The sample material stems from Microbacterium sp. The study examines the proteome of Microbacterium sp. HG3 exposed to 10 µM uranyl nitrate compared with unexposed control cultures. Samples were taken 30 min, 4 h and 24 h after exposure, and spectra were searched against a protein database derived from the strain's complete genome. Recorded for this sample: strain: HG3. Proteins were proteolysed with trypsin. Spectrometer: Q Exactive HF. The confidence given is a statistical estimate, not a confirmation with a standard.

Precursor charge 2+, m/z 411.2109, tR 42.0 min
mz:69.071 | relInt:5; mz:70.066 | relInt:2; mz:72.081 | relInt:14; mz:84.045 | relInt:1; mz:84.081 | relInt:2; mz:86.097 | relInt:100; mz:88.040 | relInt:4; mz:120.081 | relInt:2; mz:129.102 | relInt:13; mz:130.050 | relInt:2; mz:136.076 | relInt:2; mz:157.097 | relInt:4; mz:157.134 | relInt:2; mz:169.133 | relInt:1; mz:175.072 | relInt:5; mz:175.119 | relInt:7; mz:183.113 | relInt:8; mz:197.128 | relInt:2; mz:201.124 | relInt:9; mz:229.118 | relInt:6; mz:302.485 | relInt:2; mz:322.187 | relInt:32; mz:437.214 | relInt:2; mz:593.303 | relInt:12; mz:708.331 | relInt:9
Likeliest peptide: IDGVDFR, 50% or LDGVDFR, 50%
Measured neutral mass: 820.407 Da
Ion assignments (first sequence): y1 175.119 | y2 322.187 | y3 437.214 | y5 593.303 | y6 708.331 | b2 229.118 | a2 201.124 | int GV-28 129.102 | int GV 157.097 | immonium V 72.081 | immonium L/I 86.097 | immonium D 88.040 | immonium F 120.081